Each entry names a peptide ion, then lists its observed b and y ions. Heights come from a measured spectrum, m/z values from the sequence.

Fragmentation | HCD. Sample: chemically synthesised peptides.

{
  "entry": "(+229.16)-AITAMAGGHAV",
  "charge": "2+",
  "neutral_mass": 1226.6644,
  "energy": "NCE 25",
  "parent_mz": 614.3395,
  "data": [[301.207, 8, "b1+"], [326.182, 9, "y3+"], [383.204, 3, "y4+"], [414.291, 8, "b2+"], [440.225, 5, "y5+"], [511.262, 5, "y6+"], [515.339, 2, "b3+"], [520.281, 100, "b9++"], [555.800, 98, "b10++"], [586.376, 6, "b4+"], [717.417, 6, "b5+"], [788.454, 6, "b6+"], [845.475, 5, "b7+"], [902.497, 23, "b8+"]]
}

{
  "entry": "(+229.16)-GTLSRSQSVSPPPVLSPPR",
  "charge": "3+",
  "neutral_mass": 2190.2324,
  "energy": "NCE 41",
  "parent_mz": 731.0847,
  "data": [[175.119, 57, "y1+"], [287.192, 10, "b1+"], [369.224, 50, "y3+"], [372.732, 14, "b5++"], [388.239, 10, "b2+"], [431.761, 40, "y8++"], [456.257, 28, "y4+"], [480.287, 22, "y9++"], [501.323, 41, "b3+"], [523.803, 47, "y10++"], [569.341, 24, "y5+"], [573.338, 27, "y11++"], [588.355, 12, "b4+"], [616.854, 100, "y12++"], [665.370, 31, "b11++"], [668.409, 11, "y6+"], [713.896, 26, "b12++"], [762.423, 18, "b13++"], [765.462, 55, "y7+"], [802.449, 9, "y15++"], [811.957, 30, "b14++"], [862.515, 60, "y8+"], [959.567, 64, "y9+"], [1046.599, 34, "y10+"], [1145.668, 12, "y11+"], [1232.680, 29, "b10+"]]
}

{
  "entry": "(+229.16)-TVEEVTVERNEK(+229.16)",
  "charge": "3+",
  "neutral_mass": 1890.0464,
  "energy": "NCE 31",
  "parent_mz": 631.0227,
  "data": [[388.235, 100, "y4++"], [602.348, 100, "y8++"], [619.361, 50, "y3+"], [636.854, 50, "b9++"], [666.870, 50, "y9++"], [688.371, 100, "b4+"], [758.396, 50, "b11++"], [780.925, 100, "y11++"]]
}

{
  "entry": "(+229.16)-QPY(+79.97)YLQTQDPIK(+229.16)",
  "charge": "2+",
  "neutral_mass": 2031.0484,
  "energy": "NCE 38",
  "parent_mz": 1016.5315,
  "data": [[358.229, 71, "b1+"], [376.276, 44, "y1+"], [455.282, 2, "b2+"], [489.360, 4, "y2+"], [586.413, 100, "y3+"], [698.311, 4, "b3+"], [701.440, 8, "y4+"], [829.498, 4, "y5+"], [861.375, 6, "b4+"], [930.546, 8, "y6+"], [974.459, 5, "b5+"], [1058.604, 2, "y7+"], [1102.517, 4, "b6+"], [1171.688, 3, "y8+"], [1334.752, 2, "y9+"], [1446.650, 6, "b9+"], [1674.834, 4, "y11+"]]
}

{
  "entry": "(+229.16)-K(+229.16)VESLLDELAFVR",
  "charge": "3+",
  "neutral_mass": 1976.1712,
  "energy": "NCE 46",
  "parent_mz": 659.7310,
  "data": [[175.119, 57, "y1+"], [274.187, 7, "y2+"], [294.218, 19, "b1++"], [343.752, 9, "b2++"], [408.273, 46, "b3++"], [421.256, 9, "y3+"], [451.789, 40, "b4++"], [492.293, 12, "y4+"], [508.331, 30, "b5++"], [564.873, 15, "b6++"], [587.428, 9, "b1+"], [605.377, 22, "y5+"], [622.387, 100, "b7++"], [686.497, 2, "b2+"], [686.908, 45, "b8++"], [734.420, 39, "y6+"], [743.450, 4, "b9++"], [778.969, 1, "b10++"], [815.539, 6, "b3+"], [849.446, 14, "y7+"], [902.571, 5, "b4+"], [962.531, 8, "y8+"], [1015.655, 3, "b5+"], [1075.615, 3, "y9+"], [1162.647, 6, "y10+"], [1243.766, 4, "b7+"], [1291.689, 4, "y11+"], [1372.809, 2, "b8+"], [1390.758, 4, "y12+"]]
}

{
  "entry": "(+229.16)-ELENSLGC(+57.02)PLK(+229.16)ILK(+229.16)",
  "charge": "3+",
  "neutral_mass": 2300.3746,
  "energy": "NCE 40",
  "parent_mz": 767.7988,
  "data": [[359.213, 100, "b1+"], [376.276, 83, "y1+"], [472.297, 44, "b2+"], [480.355, 18, "y4++"], [489.360, 70, "y2+"], [536.897, 3, "y5++"], [585.423, 61, "y6++"], [601.339, 60, "b3+"], [602.444, 58, "y3+"], [665.438, 13, "y7++"], [693.949, 18, "y8++"], [715.382, 50, "b4+"], [750.491, 8, "y9++"], [794.007, 8, "y10++"], [802.414, 66, "b5+"], [850.476, 38, "b11++"], [907.018, 17, "b12++"], [915.498, 31, "b6+"], [959.702, 19, "y4+"], [963.560, 7, "b13++"], [972.092, 8, "y13++"], [972.520, 39, "b7+"], [1132.551, 35, "b8+"], [1169.839, 28, "y6+"], [1329.869, 3, "y7+"], [1342.687, 11, "b10+"], [1386.891, 11, "y8+"], [1499.975, 2, "y9+"], [1587.007, 2, "y10+"], [1701.050, 1, "y11+"]]
}

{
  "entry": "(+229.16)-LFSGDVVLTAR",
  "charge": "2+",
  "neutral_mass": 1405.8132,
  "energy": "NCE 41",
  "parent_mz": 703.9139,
  "data": [[175.119, 58, "y1+"], [246.156, 8, "y2+"], [343.254, 41, "b1+"], [347.204, 8, "y3+"], [460.288, 8, "y4+"], [490.323, 15, "b2+"], [559.356, 6, "y5+"], [577.355, 5, "b3+"], [634.376, 5, "b4+"], [658.425, 51, "y6+"], [749.403, 100, "b5+"], [773.452, 3, "y7+"], [830.473, 8, "y8+"], [848.472, 53, "b6+"], [917.505, 15, "y9+"], [947.540, 28, "b7+"], [1060.624, 5, "b8+"], [1064.573, 25, "y10+"], [1161.672, 2, "b9+"]]
}

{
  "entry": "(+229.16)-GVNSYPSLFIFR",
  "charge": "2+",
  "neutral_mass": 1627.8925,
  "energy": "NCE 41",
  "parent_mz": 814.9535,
  "data": [[175.119, 91, "y1+"], [287.192, 75, "b1+"], [322.187, 22, "y2+"], [386.260, 35, "b2+"], [435.271, 12, "y3+"], [500.303, 52, "b3+"], [565.306, 6, "y9++"], [582.340, 13, "y4+"], [587.335, 92, "b4+"], [695.424, 8, "y5+"], [750.398, 100, "b5+"], [782.456, 7, "y6+"], [847.451, 4, "b6+"], [879.509, 43, "y7+"], [934.483, 44, "b7+"], [1042.572, 12, "y8+"], [1047.567, 24, "b8+"], [1129.604, 13, "y9+"], [1194.636, 10, "b9+"], [1243.647, 16, "y10+"], [1307.720, 1, "b10+"], [1342.715, 5, "y11+"]]
}

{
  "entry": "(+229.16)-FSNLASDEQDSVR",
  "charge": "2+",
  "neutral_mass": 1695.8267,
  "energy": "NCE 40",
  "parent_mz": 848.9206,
  "data": [[175.119, 63, "y1+"], [274.187, 10, "y2+"], [361.219, 100, "y3+"], [377.239, 32, "b1+"], [464.271, 21, "b2+"], [476.246, 8, "y4+"], [578.314, 52, "b3+"], [604.305, 19, "y5+"], [691.398, 34, "b4+"], [733.348, 48, "y6+"], [762.435, 22, "b5+"], [848.374, 4, "y7+"], [935.406, 6, "y8+"], [964.494, 23, "b7+"], [1006.444, 10, "y9+"], [1093.536, 6, "b8+"], [1119.528, 5, "y10+"], [1221.595, 1, "b9+"], [1233.571, 3, "y11+"], [1320.603, 8, "y12+"], [1336.622, 4, "b10+"], [1423.654, 1, "b11+"], [1522.722, 2, "b12+"]]
}

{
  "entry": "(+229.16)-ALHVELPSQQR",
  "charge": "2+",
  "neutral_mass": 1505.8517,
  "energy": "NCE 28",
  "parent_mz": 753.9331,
  "data": [[175.119, 57, "y1+"], [301.207, 100, "b1+"], [303.178, 9, "y2+"], [390.234, 24, "b5++"], [414.291, 79, "b2+"], [446.776, 15, "b6++"], [547.291, 6, "y9++"], [551.350, 76, "b3+"], [615.321, 55, "y5+"], [650.419, 34, "b4+"], [728.405, 54, "y6+"], [779.461, 74, "b5+"], [857.448, 55, "y7+"], [892.545, 45, "b6+"], [956.516, 61, "y8+"], [1093.575, 73, "y9+"], [1204.689, 6, "b9+"], [1206.659, 38, "y10+"]]
}

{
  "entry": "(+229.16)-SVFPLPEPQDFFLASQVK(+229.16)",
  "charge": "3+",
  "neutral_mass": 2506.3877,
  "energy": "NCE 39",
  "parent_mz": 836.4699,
  "data": [[317.202, 9, "b1+"], [376.276, 65, "y1+"], [416.271, 30, "b2+"], [475.344, 53, "y2+"], [563.339, 79, "b3+"], [603.403, 17, "y3+"], [660.392, 13, "b4+"], [690.435, 49, "y4+"], [761.472, 40, "y5+"], [773.476, 100, "b5+"], [870.529, 1, "b6+"], [874.556, 19, "y6+"], [999.571, 65, "b7+"], [1021.624, 9, "y7+"], [1168.693, 3, "y8+"], [1224.683, 2, "b9+"], [1283.720, 3, "y9+"], [1339.710, 5, "b10+"], [1486.778, 1, "b11+"]]
}

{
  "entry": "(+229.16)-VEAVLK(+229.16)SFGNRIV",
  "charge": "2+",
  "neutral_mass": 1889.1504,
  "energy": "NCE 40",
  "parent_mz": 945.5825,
  "data": [[231.170, 20, "y2+"], [329.239, 72, "b1+"], [387.271, 9, "y3+"], [458.281, 100, "b2+"], [501.314, 24, "y4+"], [529.318, 85, "b3+"], [549.868, 13, "b6++"], [558.336, 12, "y5+"], [575.351, 4, "y8++"], [593.384, 9, "b7++"], [628.387, 61, "b4+"], [631.893, 5, "y9++"], [666.918, 8, "b8++"], [695.429, 6, "b9++"], [705.404, 14, "y6+"], [716.945, 12, "y11++"], [741.471, 27, "b5+"], [752.450, 11, "b10++"], [792.436, 18, "y7+"], [830.501, 19, "b11++"], [1098.729, 6, "b6+"], [1149.694, 13, "y8+"], [1262.778, 20, "y9+"], [1361.847, 10, "y10+"], [1432.884, 18, "y11+"], [1503.894, 6, "b10+"], [1561.926, 18, "y12+"]]
}